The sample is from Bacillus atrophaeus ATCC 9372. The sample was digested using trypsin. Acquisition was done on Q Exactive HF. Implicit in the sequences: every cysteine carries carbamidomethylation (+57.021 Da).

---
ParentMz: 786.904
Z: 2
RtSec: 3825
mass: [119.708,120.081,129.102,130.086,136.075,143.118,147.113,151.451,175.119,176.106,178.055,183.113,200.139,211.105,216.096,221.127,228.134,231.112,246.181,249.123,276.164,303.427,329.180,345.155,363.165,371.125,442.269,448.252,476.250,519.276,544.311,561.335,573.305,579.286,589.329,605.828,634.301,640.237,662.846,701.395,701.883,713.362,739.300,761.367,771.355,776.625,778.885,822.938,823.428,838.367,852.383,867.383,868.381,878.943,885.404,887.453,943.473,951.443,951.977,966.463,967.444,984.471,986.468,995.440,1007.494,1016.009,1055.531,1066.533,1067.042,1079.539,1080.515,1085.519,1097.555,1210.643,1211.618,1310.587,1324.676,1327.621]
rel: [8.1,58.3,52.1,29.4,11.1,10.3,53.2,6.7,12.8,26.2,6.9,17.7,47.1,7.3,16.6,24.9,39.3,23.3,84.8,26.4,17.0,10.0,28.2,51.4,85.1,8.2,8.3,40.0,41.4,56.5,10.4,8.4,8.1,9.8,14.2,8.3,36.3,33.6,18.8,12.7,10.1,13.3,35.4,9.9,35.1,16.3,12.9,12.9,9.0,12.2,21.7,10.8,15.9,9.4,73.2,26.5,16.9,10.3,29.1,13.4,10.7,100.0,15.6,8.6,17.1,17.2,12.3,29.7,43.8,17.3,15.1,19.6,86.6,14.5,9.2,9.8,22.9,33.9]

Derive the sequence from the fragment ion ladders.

The precursor appears at m/z 786.904 with charge 2+; its neutral mass is 1571.793 Da.

Here is the y series, read from the C-terminus and starting from water plus a proton (19.018):
y1 147.113: +128.095 = K
y2 246.181: +99.068 = V
y(n) 519.276: +273.095 = possibly C(+57.02) + L/I, or S + W
y(n) 634.301: +115.025 = D
y(n) 771.355: +137.054 = H
y(n) 885.404: +114.049 = N
y(n) 984.471: +99.067 = V
y(n) 1097.555: +113.084 = L/I
y(n) 1210.643: +113.088 = L/I
y(n) 1324.676: +114.033 = N
From the final y ion to the whole peptide (MH+): 248.12 = possibly F + T

The b series goes from the N-terminus, and its starting value is a proton (1.007):
b2 249.123: +248.116 = possibly F + T
b3 363.165: +114.042 = N
b4 476.250: +113.085 = L/I
b5 589.329: +113.079 = L/I
b(n) 1327.621: +738.292 = a stretch of undetermined residues
End of the b ladder to MH+ - H2O: 227.17 = possibly K + V

Result: [248.116 Da]NLLVNHD[273.095 Da]VK, incomplete where a mass is shown. Leu and Ile weigh the same, so both are written L.

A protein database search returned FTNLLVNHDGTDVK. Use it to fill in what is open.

248.116 Da is FT, whose residues add up to 248.116.
273.095 Da is GTD, whose residues add up to 273.096.
Its calculated mass is 1571.794 Da, and the precursor gives 1571.793.

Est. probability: 99%
Annotation:
y1+: 147.113
y2+: 246.181
y5+: 519.276
y6+: 634.301
y7+: 771.355
y8+: 885.404
y9+: 984.471
y10+: 1097.555
y11+: 1210.643
y11++: 605.828
y12+: 1324.676
y12++: 662.846
y13++: 713.362
b2+: 249.123
b3+: 363.165
b4+: 476.250
b5+: 589.329
b12+: 1327.621
y1-H2O+: 129.102
y1-NH3+: 130.086
y8-H2O+: 867.383
y8-NH3+: 868.381
y9-H2O+: 966.463
y9-NH3+: 967.444
y10-H2O+: 1079.539
y10-NH3+: 1080.515
b2-H2O+: 231.112
b3-H2O+: 345.155
b12-NH3+: 1310.587
a2+: 221.127
a4+: 448.252
a5+: 561.335
internal NL-CO: 200.139
internal TN: 216.096
internal NL: 228.134
internal TNL: 329.180
immonium F: 120.081